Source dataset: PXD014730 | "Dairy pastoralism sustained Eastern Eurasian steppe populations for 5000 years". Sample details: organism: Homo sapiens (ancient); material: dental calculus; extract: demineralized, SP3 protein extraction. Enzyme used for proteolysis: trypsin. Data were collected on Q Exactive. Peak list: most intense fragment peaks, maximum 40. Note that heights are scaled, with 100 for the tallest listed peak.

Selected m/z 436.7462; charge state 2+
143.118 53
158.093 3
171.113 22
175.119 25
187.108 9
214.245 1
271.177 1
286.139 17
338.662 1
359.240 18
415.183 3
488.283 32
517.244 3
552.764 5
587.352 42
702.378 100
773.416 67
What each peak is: 175.119 -> y1, 488.283 -> y4, 587.352 -> y5, 702.378 -> y6, 171.113 -> b2, 286.139 -> b3, 158.093 -> y1-NH3, 143.118 -> a2
First choice: LGDVLEAR
Confidence: 0.50
Other candidates: VADIRAVE - 0.20
Observed mass: 871.478 Da